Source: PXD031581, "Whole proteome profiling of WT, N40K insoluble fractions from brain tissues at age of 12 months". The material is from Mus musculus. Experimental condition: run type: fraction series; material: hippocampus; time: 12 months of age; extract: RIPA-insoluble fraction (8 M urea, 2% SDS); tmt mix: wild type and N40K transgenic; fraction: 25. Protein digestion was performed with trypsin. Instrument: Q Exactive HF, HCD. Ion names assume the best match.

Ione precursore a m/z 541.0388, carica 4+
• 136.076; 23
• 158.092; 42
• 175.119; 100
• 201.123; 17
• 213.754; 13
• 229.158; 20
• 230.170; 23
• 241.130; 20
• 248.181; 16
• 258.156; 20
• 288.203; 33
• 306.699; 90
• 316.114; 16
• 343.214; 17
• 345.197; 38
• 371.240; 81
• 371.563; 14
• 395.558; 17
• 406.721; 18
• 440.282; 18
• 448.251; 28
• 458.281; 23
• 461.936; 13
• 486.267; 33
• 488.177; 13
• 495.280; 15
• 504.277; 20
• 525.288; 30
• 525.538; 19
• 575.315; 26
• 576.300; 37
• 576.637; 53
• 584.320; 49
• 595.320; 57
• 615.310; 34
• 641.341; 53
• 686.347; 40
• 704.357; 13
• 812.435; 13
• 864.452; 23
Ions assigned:
175.12  y1
229.16  b2++
343.21  b4++
395.56  b8+++
576.30  b13+++
158.09  y1-NH3
258.16  y2-CH4SO
371.24  y3-CH4SO
486.27  y4-CH4SO
615.31  y5-CH4SO
686.35  y6-CH4SO
440.28  b2-NH3
584.32  b8-NH3++
641.34  b9-NH3++
316.11  internal-AED
230.17  tag ion
576.64  b13+++ M+1
Sequence: [TMT6plex]-ARVEVERDNLAEDIM[Oxidation]R, 90%
Molecular formula: C86[13C]4H154N27[15N]O31S
Calculated mass: 2160.1160 Da
Precursor mass error: +4.7 ppm
Bond coverage: 5 of 15
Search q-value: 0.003
Source protein: Vimentin (Vim, P20152)
Position in protein: 169-184
Observed mass: 2160.126 Da